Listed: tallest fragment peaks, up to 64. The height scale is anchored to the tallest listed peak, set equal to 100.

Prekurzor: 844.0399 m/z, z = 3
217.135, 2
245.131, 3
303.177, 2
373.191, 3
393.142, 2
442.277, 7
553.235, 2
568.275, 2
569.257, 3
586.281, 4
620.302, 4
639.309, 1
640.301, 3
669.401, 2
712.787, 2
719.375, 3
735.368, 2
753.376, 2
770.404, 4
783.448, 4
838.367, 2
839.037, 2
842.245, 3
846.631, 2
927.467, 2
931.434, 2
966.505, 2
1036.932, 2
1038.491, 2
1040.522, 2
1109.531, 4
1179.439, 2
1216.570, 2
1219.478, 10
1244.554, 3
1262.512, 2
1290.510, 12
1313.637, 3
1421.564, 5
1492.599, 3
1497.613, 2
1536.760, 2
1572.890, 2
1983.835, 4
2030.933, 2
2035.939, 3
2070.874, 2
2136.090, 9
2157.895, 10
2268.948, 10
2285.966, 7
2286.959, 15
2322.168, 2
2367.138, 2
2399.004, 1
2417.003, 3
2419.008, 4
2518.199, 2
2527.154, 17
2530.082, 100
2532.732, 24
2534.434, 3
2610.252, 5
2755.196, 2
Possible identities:
- IMQSSSEVGYDAMAGDFVNMVEK and a sodium ion in place of a proton (+21.982 Da), position not fixed by the fragments (confidence 0.90)
From protein: 60 kDa heat shock protein, mitochondrial (HSPD1, P10809); Protein positions: 494-516; Taxon: Homo sapiens
Annotated peaks: a2 (217.135) | b2 (245.131) | b3 (373.191) | y5 (620.302) | y6 (719.375) | parent-NH3³⁺ (838.367) | y9 (1038.491) | y10 (1109.531) | b11 (1219.478) | b12 (1290.510) | b13 (1421.564) | b14 (1492.599) | y18 (1983.835) | y19 (2070.874) | y20 (2157.895) | y21-NH3 (2268.948) | y21 (2285.966) | y21 isotope (2286.959) | y22-H2O (2399.004) | y22 (2417.003) | parent (2530.082)

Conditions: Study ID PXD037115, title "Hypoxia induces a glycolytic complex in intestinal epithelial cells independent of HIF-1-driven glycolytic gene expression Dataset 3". Organism: Homo sapiens. The study asks how hypoxia promotes glycolysis beyond HIF-1-driven transcription of glycolytic enzymes. Rate-limiting glycolytic enzymes were immunoprecipitated from Caco-2 intestinal epithelial cells kept in normoxia or hypoxia (1% O2), and their interactomes were analysed by mass spectrometry. Sample conditions: strain: Caco-2; material: cells. Proteins were subjected to digestion with trypsin. Analysis was carried out on Q Exactive. Processing: isotope clusters collapsed and converted to charge 1; other peaks left as measured.